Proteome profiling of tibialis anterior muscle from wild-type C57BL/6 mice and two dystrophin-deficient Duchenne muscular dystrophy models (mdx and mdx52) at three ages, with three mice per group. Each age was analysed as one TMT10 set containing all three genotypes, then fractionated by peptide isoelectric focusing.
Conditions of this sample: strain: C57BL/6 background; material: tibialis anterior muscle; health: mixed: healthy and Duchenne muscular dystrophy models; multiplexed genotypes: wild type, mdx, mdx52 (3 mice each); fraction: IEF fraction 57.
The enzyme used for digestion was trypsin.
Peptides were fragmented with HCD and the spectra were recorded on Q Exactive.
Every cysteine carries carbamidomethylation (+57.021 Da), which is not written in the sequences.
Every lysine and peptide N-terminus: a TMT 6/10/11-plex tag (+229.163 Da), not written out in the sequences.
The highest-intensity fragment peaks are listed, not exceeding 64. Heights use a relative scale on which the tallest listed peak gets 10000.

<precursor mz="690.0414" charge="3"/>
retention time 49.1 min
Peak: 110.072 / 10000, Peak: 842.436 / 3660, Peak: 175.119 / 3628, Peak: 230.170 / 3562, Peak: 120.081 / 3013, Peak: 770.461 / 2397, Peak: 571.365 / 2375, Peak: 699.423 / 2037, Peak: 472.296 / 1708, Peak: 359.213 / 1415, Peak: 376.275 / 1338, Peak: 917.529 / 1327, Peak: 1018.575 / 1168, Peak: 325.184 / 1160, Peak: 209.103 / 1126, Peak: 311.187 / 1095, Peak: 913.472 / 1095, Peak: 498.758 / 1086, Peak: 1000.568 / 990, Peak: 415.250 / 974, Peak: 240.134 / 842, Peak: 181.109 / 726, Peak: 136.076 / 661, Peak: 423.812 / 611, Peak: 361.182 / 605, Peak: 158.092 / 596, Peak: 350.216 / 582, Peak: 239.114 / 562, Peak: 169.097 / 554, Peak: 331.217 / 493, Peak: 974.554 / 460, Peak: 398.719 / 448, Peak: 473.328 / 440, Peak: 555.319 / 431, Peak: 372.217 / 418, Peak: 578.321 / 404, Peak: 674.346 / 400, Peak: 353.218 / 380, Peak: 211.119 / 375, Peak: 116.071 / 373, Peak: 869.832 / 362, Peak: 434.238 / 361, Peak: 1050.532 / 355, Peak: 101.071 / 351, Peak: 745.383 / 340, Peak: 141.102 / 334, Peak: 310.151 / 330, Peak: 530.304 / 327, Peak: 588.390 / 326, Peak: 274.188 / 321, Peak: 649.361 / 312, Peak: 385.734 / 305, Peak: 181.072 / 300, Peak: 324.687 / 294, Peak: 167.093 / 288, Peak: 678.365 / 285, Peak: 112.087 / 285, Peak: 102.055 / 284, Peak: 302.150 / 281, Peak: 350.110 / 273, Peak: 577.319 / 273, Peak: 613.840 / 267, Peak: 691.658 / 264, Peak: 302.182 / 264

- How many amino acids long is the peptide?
  17 residues.

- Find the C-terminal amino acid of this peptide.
  Arginine, symbol R.

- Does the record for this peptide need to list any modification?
  No reportable modification.

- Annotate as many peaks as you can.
  175.119 y1 | 361.182 y3 | 674.346 y6 | 745.383 y7 | 842.436 y8 | 913.472 y9 | 1050.532 y10 | 359.213 b1 | 472.296 b2 | 571.365 b3 | 699.423 b4 | 770.461 b5 | 917.529 b6 | 1018.575 b7 | 578.321 b8++ | 613.840 b9++ | 158.092 y1-NH3 | 1000.568 b7-H2O | 331.217 a1 | 141.102 int AP-CO | 169.097 int AP | 181.109 int HA-CO | 209.103 int HA | 211.119 int TH-CO | 239.114 int TH | 240.134 int APA | 310.151 int THA | 353.218 int PAAL | 101.071 imm. Q | 102.055 imm. E | 110.072 imm. H | 112.087 imm. R-NH3 | 120.081 imm. F | 230.170 intact tag

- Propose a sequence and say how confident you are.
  {"ELVQAFTHAPAALEADR": "99%"}